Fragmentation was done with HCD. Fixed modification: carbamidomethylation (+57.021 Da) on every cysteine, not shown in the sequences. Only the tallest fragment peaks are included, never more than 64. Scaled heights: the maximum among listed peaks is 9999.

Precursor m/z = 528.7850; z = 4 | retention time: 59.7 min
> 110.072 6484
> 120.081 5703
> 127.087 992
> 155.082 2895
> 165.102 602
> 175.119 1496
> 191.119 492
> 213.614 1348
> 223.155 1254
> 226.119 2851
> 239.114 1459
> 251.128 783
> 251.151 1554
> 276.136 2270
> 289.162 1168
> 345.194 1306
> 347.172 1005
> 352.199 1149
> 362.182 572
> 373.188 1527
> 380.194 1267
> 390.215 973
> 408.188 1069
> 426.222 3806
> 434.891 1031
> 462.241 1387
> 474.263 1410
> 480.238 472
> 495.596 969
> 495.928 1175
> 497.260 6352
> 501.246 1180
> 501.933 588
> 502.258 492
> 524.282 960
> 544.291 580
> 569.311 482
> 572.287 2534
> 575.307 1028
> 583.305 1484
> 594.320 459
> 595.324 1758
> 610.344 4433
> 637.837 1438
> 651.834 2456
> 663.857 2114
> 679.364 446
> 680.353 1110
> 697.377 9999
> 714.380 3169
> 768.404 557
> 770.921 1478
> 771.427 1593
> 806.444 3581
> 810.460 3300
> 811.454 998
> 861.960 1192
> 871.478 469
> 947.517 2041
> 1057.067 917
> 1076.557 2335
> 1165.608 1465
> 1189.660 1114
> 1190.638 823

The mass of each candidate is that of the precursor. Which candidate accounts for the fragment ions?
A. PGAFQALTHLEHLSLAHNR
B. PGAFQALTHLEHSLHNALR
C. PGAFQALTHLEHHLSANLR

Option A: PGAFQALTHLEHLSLAHNR. How many b and y ions match? 26 for A, 22 for B and 21 for C.

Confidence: firm, 99%
Fragment assignments: {"immonium H": 110.072, "immonium F": 120.081, "a2": 127.087, "b2": 155.082, "y1": 175.119, "y3^2": 213.614, "internal HL-CO": 223.155, "b3": 226.119, "internal TH": 239.114, "internal HL": 251.151, "internal FQ": 276.136, "y2": 289.162, "a4": 345.194, "internal AFQ": 347.172, "internal LTH": 352.199, "internal HLE-H2O": 362.182, "b4": 373.188, "internal HLE": 380.194, "y3": 426.222, "b12^3": 434.891, "b9^2": 462.241, "y8^2": 474.263, "y4-NH3": 480.238, "y4": 497.260, "b5": 501.246, "prec-H2O^4": 524.282, "a6": 544.291, "b6": 572.287, "b11^2": 583.305, "y10^2": 595.324, "y5": 610.344, "b12^2": 651.834, "y11^2": 663.857, "y6-H2O": 679.364, "y6-NH3": 680.353, "y6": 697.377, "y12^2": 714.380, "b8-H2O": 768.404, "y13^2": 770.921, "y13^2 isotope": 771.427, "y14^2": 806.444, "y7": 810.460, "y15-NH3^2": 861.960, "y8": 947.517, "y9": 1076.557, "b11": 1165.608}